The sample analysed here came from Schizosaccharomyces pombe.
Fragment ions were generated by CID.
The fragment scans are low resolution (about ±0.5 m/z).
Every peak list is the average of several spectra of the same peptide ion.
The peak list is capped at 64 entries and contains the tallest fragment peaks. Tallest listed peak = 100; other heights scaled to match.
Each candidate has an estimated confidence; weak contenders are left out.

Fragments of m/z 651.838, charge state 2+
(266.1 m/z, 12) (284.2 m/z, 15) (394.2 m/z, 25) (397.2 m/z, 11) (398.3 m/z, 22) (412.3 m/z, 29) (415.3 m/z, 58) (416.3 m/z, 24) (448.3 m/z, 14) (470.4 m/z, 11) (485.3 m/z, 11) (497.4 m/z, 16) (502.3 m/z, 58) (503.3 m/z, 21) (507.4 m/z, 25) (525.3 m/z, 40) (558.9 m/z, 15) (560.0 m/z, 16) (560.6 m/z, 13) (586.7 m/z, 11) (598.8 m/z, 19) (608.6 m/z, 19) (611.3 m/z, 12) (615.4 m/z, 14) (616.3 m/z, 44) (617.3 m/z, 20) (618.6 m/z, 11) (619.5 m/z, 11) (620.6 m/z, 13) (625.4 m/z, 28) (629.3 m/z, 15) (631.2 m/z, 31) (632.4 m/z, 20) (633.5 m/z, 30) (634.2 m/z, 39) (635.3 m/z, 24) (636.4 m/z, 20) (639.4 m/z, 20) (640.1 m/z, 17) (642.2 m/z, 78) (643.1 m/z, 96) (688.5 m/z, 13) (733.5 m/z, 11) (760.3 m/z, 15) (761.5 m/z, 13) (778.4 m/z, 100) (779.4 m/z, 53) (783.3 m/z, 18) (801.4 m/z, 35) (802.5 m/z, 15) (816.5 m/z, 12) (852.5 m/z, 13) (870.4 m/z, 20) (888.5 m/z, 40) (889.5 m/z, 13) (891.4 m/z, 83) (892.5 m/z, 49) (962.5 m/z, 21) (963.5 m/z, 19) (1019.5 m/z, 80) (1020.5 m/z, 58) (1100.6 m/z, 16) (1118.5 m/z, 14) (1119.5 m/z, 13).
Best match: SPVGAIEFSPNGK
Posterior probability: 99%
Molecular formula: C58H91N15O19
Intensity explained: 59%
Bond coverage: 7 of 12
Taxon: Schizosaccharomyces pombe
Order not shown by the fragments: S1-P2, E7-F8, P10-K13
Ion assignments: 415.3 (y4+), 502.3 (y5+), 778.4 (y7+), 891.4 (y8+), 962.5 (y9+), 1019.5 (y10+), 1118.5 (y11+), 560.0 (y11++), 284.2 (b3+), 412.3 (b5+), 525.3 (b6+), 801.4 (b8+), 888.5 (b9+), 397.2 (y4-H2O+), 485.3 (y5-NH3+), 1100.6 (y11-H2O+), 266.1 (b3-H2O+), 394.2 (b5-H2O+), 507.4 (b6-H2O+), 870.4 (b9-H2O+), 643.1 (parent-H2O++), 503.3 (y5+ isotope), 779.4 (y7+ isotope), 802.5 (b8+ isotope), 889.5 (b9+ isotope), 892.5 (y8+ isotope), 1020.5 (y10+ isotope), 1119.5 (y11+ isotope)